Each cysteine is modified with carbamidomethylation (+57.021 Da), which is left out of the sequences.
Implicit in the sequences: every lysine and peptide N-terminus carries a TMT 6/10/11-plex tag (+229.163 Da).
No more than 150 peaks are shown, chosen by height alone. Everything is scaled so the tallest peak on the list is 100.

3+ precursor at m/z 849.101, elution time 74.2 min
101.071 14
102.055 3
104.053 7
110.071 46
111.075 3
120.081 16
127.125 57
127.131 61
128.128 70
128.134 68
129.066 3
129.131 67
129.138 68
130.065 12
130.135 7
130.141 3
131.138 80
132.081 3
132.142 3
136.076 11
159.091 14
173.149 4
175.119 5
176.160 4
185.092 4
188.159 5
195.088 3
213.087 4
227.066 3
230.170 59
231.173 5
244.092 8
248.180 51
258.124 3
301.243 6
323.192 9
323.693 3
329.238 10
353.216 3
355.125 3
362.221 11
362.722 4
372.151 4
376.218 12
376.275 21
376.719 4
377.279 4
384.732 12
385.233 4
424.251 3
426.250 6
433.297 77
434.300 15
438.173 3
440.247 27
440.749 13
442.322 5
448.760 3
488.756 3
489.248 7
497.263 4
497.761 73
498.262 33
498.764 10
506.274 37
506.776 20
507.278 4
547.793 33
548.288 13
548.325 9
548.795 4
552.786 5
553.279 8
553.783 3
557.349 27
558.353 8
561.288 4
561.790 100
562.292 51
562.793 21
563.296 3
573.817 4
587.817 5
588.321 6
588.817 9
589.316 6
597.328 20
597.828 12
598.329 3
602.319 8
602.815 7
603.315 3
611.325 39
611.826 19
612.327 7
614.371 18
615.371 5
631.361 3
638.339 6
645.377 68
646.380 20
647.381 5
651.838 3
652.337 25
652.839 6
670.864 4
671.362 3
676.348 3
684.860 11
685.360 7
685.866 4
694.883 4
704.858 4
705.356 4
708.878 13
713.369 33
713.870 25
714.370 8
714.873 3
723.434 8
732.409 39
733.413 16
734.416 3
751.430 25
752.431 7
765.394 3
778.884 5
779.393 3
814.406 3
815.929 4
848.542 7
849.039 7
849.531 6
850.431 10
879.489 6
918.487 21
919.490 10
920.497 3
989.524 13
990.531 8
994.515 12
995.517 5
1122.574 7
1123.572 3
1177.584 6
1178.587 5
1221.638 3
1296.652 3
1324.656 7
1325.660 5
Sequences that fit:
1. VLDGHQDQVFGMAWSPDGK [confident]
PTMs: only the fixed ones; Molecular formula: C108[13C]8H175N27[15N]2O33S; Calculated mass: 2544.2837 Da; Intensity explained: 80%; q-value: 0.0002; Protein's organism: Oreochromis niloticus
Ion assignments: 101.071: Q immonium, 104.053: M immonium, 110.071: H immonium, 111.075: H immonium 13C, 120.081: F immonium, 127.125: reporter ion, 127.131: reporter ion, 128.128: reporter ion, 128.134: reporter ion, 129.131: reporter ion, 129.138: reporter ion, 130.135: reporter ion, 130.141: reporter ion, 131.138: reporter ion, 132.142: reporter ion 13C, 159.091: W immonium, 185.092: SP internal, 195.088: GH internal, 213.087: PD internal, 230.170: tag ion, 231.173: tag ion 13C, 244.092: QD internal, 258.124: AW internal, 301.243: a1, 323.192: y4^2, 323.693: y4^2 13C, 329.238: b1, 372.151: QDQ internal, 376.218: b5^2, 376.275: y1, 376.719: b5^2 13C, 377.279: y1 13C, 433.297: y2, 434.300: y2 13C, 438.173: DGHQ internal, 440.247: b6^2, 440.749: b6^2 13C, 442.322: b2, 488.756: b7-H2O^2, 489.248: b7-NH3^2, 497.761: b7^2, 498.262: b7^2 13C, 498.764: b7^2 13C2, 548.325: y3, 552.786: b8-H2O^2, 553.279: b8-NH3^2, 553.783: b8-NH3^2 13C, 557.349: b3, 558.353: b3 13C, 561.790: b8^2, 562.292: b8^2 13C, 562.793: b8^2 13C2, 563.296: b8^2 13C3, 602.319: b9-H2O^2, 602.815: b9-H2O^2 13C, 603.315: b9-H2O^2 13C2, 611.325: b9^2, 611.826: b9^2 13C, 612.327: b9^2 13C2, 614.371: b4, 615.371: b4 13C, 645.377: y4, 646.380: y4 13C, 647.381: y4 13C2, 676.348: b10-NH3^2, 684.860: b10^2, 685.360: b10^2 13C, 685.866: b10^2 13C2, 704.858: b11-NH3^2, 705.356: b11-NH3^2 13C, 713.369: b11^2, 713.870: b11^2 13C, 714.370: b11^2 13C2, 714.873: b11^2 13C3, 723.434: a5, 732.409: y5, 733.413: y5 13C, 734.416: y5 13C2, 751.430: b5, 752.431: b5 13C, 778.884: b12^2, 779.393: b12^2 13C, 814.406: b13^2, 879.489: b6, 918.487: y6, 919.490: y6 13C, 920.497: y6 13C2, 989.524: y7, 990.531: y7 13C, 994.515: b7, 995.517: b7 13C, 1122.574: b8, 1123.572: b8 13C, 1177.584: y9, 1178.587: y9 13C, 1221.638: b9, 1324.656: y10, 1325.660: y10 13C

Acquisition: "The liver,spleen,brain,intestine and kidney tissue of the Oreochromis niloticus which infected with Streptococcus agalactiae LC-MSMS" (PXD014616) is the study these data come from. Biological source: Oreochromis niloticus niloticus. The sample: fraction: 10. The enzyme used for digestion was trypsin. The instrument in this experiment was Q Exactive; ions were fragmented by HCD.